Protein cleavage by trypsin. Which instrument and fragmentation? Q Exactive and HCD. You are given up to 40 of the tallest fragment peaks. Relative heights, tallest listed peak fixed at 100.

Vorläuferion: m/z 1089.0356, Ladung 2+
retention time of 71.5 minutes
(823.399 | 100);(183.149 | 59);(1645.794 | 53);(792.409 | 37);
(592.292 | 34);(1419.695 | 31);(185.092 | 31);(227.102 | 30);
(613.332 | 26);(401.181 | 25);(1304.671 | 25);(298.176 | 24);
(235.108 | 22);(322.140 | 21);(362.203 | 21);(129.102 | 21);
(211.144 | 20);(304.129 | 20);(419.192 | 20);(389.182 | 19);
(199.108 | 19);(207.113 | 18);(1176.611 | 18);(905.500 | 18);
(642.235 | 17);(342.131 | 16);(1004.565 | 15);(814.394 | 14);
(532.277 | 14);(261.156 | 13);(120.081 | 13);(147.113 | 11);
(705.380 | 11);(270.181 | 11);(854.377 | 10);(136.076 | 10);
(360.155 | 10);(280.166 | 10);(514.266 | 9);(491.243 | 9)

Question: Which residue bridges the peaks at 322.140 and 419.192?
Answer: The gap amounts to 97.052; the matching residue is proline (P) at residue mass 97.053.

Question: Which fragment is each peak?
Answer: imm F 120.081 | y1-H2O 129.102 | y1 147.113 | internal PI-CO 183.149 | internal SP 185.092 | internal PE-CO 199.108 | a2 207.113 | internal PI 211.144 | internal PE 227.102 | b2 235.108 | y2 261.156 | internal SPI-H2O 280.166 | internal SPI 298.176 | b3-H2O 304.129 | b3 322.140 | internal PEN[+0.9840] 342.131 | y3 362.203 | b4-H2O 401.181 | b4 419.192 | y4 491.243 | b5-H2O 514.266 | b5 532.277 | y5 592.292 | y6 705.380 | y7 792.409 | y16-H2O²⁺ 814.394 | y16²⁺ 823.399 | y8 905.500 | y9 1004.565 | y11 1176.611 | y13 1304.671 | y14 1419.695 | y16 1645.794

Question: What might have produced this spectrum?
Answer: SFSPIPEN[+0.9840]GAGDVLSITETNK
Confidence: high

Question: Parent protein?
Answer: LD23187p (Dmel\CG6686, Q95TU2), residues 266 to 286.

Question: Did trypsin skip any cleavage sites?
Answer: None present.

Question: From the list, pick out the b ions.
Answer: b2, b3, b4 and b5.

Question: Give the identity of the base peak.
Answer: That's y16²⁺ at m/z 823.399, in other words the last 16 residues (PENGAGDVLSITETNK), charge 2+.